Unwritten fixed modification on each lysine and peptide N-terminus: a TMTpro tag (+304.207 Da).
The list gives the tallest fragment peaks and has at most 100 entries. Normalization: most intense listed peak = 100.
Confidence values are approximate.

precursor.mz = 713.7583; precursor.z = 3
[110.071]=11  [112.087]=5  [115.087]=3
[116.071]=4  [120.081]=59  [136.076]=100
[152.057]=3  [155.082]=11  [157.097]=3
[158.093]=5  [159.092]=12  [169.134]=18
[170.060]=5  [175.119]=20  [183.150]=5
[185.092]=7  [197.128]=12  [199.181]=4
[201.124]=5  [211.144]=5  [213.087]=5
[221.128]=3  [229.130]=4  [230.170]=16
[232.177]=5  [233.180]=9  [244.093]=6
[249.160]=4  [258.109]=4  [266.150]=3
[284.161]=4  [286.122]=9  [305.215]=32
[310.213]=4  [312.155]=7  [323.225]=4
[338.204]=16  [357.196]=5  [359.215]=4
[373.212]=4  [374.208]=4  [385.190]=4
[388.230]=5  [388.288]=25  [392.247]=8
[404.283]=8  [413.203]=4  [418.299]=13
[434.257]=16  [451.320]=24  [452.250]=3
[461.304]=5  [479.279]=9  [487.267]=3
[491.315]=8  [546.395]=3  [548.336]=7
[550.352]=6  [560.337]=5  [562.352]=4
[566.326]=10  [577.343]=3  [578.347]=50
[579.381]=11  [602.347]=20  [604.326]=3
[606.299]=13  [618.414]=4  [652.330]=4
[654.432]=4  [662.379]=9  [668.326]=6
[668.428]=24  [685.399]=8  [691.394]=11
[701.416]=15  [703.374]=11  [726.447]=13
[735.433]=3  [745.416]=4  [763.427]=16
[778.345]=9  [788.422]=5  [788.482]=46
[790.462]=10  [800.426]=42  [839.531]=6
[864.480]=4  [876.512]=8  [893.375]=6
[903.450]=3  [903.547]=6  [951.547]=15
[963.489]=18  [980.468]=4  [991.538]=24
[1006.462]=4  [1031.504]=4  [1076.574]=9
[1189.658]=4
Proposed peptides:
* SVGNTIDPVILFQK 99%
Theoretical neutral mass: 2138.2596 Da; Mass error: -3.1 ppm; Matched intensity: 22%; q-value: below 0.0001; From protein: Microtubule-associated protein 1B (MAP1B, P46821); Residues whose order the peaks leave open: P8-I10
Peak annotations:
F immonium	120.081
tag ion	305.215
b(1)	392.247
y(1)	451.320
b(2)	491.315
b(3)	548.336
y(2)-NH3	562.352
y(2)	579.381
b(4)	662.379
y(3)	726.447
a(5)	735.433
b(5)-H2O	745.416
b(5)	763.427
y(4)	839.531
b(6)	876.512
b(7)	991.538

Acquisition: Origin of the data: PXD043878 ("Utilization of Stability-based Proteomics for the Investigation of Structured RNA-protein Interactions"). Derived from Homo sapiens. Sample details: strain: LNCaP; material: nuclear lysate. The digesting enzyme was trypsin. Fragmentation: HCD; instrument: Orbitrap Exploris 480.